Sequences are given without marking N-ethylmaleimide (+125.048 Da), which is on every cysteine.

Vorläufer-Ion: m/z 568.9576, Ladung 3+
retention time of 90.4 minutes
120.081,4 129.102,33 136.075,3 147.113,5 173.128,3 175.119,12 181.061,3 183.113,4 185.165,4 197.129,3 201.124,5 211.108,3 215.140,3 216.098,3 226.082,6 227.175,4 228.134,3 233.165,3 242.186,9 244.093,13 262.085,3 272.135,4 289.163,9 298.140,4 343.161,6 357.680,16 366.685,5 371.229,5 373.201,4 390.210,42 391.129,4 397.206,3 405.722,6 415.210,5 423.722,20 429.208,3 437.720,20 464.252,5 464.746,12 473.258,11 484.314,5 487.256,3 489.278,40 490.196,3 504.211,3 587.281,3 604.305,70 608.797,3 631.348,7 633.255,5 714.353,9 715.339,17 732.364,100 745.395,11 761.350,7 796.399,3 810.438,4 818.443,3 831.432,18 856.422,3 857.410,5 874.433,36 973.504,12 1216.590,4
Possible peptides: {"LKEIM(ox)NEVQDVTNR": "99%"}
Mods: oxidation on M5 | Molecular formula: C70H121N21O26S | Monoisotopic mass: 1703.8512 Da | Error: -0.2 ppm | Share of listed intensity explained: 78% | Backbone bonds with an ion: 13 of 13 | Protein: Golgin-245 (Golgin245, Q9W1R3) | Taxon: Drosophila melanogaster
Marked peaks: internal VT-CO 173.128; y1 175.119; internal VT-H2O 183.113; internal VT 201.124; internal TN 216.098; internal NE-H2O 226.082; internal VQ 228.134; b2 242.186; internal NE 244.093; internal M(ox)N 262.085; y2-NH3 272.135; y2 289.163; internal NEV 343.161; y6-H2O²⁺ 357.680; y6²⁺ 366.685; b3 371.229; b6²⁺ 373.201; y3 390.210; internal M(ox)NE 391.129; b7-NH3²⁺ 429.208; b7²⁺ 437.720; b4 484.314; b8²⁺ 487.256; y4 489.278; internal M(ox)NEV 490.196; internal EIM(ox)N 504.211; y5-NH3 587.281; y5 604.305; b10²⁺ 608.797; b5 631.348; y6-H2O 714.353; y6-NH3 715.339; y6 732.364; b6 745.395; y13²⁺ 796.399; b7-CH4SO 810.438; y7 831.432; b7-H2O 856.422; b7-NH3 857.410; b7 874.433; b8 973.504; b10 1216.590

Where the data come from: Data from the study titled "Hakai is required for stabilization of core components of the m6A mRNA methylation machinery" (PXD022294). Sample species: Drosophila melanogaster. Sample conditions: strain: S2R+; material: cells; genotype: control knockdown (lacZ dsRNA). Digestion was done with trypsin. Which instrument and fragmentation? Q Exactive Plus and HCD.